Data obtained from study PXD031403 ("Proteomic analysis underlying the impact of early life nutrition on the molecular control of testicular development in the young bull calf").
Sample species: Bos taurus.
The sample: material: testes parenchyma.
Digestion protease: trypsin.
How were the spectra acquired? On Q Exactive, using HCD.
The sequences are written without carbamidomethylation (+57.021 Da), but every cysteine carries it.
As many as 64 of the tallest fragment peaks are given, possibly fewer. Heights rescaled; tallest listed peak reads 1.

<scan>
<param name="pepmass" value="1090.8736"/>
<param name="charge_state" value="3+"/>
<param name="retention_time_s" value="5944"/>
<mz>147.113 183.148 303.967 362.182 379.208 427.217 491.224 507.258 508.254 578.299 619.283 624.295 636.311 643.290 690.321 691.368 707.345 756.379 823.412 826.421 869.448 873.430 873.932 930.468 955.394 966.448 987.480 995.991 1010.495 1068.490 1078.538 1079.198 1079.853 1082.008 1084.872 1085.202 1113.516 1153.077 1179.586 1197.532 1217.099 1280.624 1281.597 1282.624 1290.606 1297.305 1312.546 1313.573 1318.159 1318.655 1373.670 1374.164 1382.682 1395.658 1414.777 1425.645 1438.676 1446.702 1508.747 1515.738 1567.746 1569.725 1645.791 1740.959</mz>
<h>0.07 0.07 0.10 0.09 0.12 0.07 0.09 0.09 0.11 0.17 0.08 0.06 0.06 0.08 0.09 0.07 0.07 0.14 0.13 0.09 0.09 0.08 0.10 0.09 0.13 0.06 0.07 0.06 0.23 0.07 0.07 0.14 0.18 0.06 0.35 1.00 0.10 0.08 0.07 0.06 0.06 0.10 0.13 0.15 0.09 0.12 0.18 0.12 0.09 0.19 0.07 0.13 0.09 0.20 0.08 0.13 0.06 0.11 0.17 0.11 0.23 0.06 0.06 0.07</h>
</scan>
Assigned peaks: y1 147.113; y4 507.258; y5 578.299; y6 691.368; y9 1078.538; y10 1179.586; y11 1280.624; y12 1395.658; y13 1508.747; y14 1645.791; y14++ 823.412; y15++ 873.932; y16++ 930.468; y20++ 1153.077; y21++ 1217.099; y22++ 1282.624; y23++ 1318.159; y25++ 1446.702; y26+++ 1010.495; b3 379.208; b4 508.254; b5 636.311; b6 707.345; b8 966.448; b9 1113.516; b17++ 995.991; b22++ 1290.606; b24++ 1382.682; b3-NH3 362.182; b4-NH3 491.224; b5-NH3 619.283; b6-NH3 690.321; b15-NH3++ 873.430; b17-NH3++ 987.480; b22-H2O++ 1281.597; b24-H2O++ 1373.670; b24-NH3++ 1374.164; precursor-H2O+++ 1084.872; precursor-NH3+++ 1085.202; y23++ iso1 1318.655
Best match: QLHEQAMQFGQLLTHLDTTQQMIACSLK (prob. 0.99)
Modified residues: only the fixed ones; Formula: C140H228N40O44S3; Backbone bonds with an ion: 20 of 27; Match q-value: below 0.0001; Protein match: Dynactin subunit 2 (DCTN2, Q3ZCF0); Residues: 340-367; Protein's organism: Bos taurus; Precursor neutral mass: 3269.599 Da; Order not shown by the fragments: Q1-L2, G10-L12, Q20-M22, C25-L27